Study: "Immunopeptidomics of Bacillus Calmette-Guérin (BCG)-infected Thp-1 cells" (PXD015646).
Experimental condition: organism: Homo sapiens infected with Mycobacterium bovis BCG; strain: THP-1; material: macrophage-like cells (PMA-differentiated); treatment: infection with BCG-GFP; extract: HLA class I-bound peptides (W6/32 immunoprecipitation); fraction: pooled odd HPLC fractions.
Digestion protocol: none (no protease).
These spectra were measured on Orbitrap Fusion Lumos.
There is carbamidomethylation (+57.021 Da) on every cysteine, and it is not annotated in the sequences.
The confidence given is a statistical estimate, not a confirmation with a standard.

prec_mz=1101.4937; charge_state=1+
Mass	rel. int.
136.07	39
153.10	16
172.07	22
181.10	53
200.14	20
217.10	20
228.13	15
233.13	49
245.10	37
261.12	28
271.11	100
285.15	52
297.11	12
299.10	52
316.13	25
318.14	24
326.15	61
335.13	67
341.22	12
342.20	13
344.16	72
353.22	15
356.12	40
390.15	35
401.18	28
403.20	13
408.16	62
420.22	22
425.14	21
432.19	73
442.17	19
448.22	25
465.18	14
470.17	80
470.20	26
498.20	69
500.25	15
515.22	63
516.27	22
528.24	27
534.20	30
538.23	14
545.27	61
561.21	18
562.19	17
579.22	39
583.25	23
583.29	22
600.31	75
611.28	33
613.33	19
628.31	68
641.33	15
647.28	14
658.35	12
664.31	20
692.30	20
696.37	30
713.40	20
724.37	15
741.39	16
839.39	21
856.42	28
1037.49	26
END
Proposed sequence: M[Oxidation]PYGNLLDY (prob. 90%)
Modified residues: oxidation on M1 | Calculated mass: 1100.4848 Da | Precursor mass error: +1.4 ppm | Matched intensity: 32% | Backbone bonds with an ion: 6 of 8
Fragment annotation: [(136.07, "Y immonium"), (181.10, "b2-CH4SO"), (217.10, "a2"), (245.10, "b2"), (297.11, "y2"), (344.16, "b3-CH4SO"), (401.18, "b4-CH4SO"), (408.16, "b3"), (465.18, "b4"), (515.22, "b5-CH4SO"), (561.21, "b5-H2O"), (562.19, "b5-NH3"), (579.22, "b5"), (628.31, "b6-CH4SO"), (664.31, "a6"), (692.30, "b6"), (741.39, "b7-CH4SO"), (839.39, "y7-H2O"), (856.42, "b8-CH4SO"), (1037.49, "p-CH4SO")]